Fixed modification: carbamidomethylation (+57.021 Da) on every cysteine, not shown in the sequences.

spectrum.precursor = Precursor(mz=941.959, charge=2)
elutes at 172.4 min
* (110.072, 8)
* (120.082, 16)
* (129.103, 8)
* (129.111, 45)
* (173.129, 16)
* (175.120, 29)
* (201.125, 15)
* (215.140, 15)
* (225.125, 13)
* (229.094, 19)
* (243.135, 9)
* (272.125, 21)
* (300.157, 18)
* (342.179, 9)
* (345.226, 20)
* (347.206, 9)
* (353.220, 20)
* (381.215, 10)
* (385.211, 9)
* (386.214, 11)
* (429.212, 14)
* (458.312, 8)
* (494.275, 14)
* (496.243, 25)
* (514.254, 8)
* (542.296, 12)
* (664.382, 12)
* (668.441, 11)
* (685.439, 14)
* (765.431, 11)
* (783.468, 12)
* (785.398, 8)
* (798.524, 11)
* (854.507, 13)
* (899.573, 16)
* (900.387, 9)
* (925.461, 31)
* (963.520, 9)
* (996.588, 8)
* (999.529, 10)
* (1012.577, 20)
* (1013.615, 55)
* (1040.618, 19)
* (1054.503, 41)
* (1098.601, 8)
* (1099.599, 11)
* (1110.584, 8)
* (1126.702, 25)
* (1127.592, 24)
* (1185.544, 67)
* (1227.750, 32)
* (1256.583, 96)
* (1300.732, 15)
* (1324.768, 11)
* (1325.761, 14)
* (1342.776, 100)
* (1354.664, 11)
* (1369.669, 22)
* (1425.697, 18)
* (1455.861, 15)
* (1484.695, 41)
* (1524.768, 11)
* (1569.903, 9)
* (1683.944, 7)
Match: ELGVDIAMECTGIFTAR
Reliability: confident
Mods: only the fixed ones | Explained intensity: 41% | Backbone bonds with an ion: 13 of 16 | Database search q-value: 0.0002 | Neutral mass: 1881.903 Da | Order not fixed by the main ion series: E1-L2, G12-I13, T15-A16
Annotation: 175.12: y1, 347.21: y3, 494.28: y4, 664.38: y6, 765.43: y7, 925.46: y8, 1054.50: y9, 1185.54: y10, 1256.58: y11, 1369.67: y12, 1484.70: y13, 243.14: b2, 300.16: b3, 514.25: b5, 225.13: b2-18, 381.22: b4-18, 496.24: b5-18, 215.14: a2, 272.13: GVD internal, 385.21: LGVD internal, 120.08: F immonium
Likely interfering peptide: TVNNIDTLNTLNLLGLR (2+), giving 201.13: b2, 345.23: y3, 429.21: b4, 458.31: y4, 542.30: b5, 685.44: y6, 798.52: y7, 899.57: y8, 1013.62: y9, 1126.70: y10, 1227.75: y11, 1342.78: y12, 1455.86: y13, 1569.90: y14, 1683.94: y15

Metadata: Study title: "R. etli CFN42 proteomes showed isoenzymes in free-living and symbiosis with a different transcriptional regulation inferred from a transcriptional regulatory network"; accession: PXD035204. organism=Rhizobium etli CFN 42. The sample: strain: CFN42; material: bacteroids from root nodules; setting: symbiosis with Phaseolus vulgaris; time: 18 days post-inoculation. Proteins were cut into peptides with trypsin. For these measurements the instrument was LTQ and fragmentation was done by HCD.